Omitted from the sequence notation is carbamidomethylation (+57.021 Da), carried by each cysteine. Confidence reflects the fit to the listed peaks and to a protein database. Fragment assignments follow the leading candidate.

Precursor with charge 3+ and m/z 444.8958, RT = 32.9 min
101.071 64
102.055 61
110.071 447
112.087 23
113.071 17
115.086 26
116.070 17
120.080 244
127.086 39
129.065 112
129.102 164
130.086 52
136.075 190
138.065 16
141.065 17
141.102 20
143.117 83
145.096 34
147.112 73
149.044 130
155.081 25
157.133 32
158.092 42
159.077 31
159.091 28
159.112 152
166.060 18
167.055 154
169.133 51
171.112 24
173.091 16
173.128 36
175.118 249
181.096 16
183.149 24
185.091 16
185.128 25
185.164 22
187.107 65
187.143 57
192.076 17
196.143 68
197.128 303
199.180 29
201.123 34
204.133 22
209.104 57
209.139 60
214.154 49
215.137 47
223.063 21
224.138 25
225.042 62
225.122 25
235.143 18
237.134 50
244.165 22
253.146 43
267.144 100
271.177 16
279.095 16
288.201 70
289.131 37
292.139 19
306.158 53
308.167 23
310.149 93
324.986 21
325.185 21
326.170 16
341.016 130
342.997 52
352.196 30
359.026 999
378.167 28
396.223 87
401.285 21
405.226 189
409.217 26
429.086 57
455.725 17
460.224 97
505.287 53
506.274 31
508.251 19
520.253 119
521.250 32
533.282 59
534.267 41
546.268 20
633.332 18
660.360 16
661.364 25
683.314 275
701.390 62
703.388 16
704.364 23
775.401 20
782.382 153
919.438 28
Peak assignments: 110.071 immonium H | 683.314 y5 | 175.118 y1 | 136.075 immonium Y | 405.226 y3 | 782.382 y6 | 520.253 y4 | 267.144 b5-18^2 | 460.224 y7^2 | 310.149 TAH internal | 396.223 b4-18 | 101.071 a1 | 533.282 b5-18 | 306.158 y2 | 214.154 a2 | 158.092 y1-17 | 534.267 b5-17 | 289.131 y2-17 | 919.438 y7 | 378.167 VYD internal | 409.217 TAHV internal | 225.122 b2-17 | 224.138 b2-18 | 112.087 immonium R-17 | 325.185 b3-18 | 546.268 y9^2 | 292.139 TAH-18 internal | 633.332 b6-17 | 455.725 b8-18^2 | 326.170 b3-17
Best match: QITAHVYDVMR 0.99
PTMs: none; Chemical formula: C58H93N17O17S; Theoretical neutral mass: 1331.6656 Da; Error: -0.0 ppm; Protein: Band 7 domain-containing protein (PTTT1_LOCUS53803, A0A8J9XAH0); Position in protein: 93-103

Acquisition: Sample from Phaeodactylum tricornutum. Sample details: material: cells. The digest was prepared with trypsin. Instrument: Q Exactive Plus.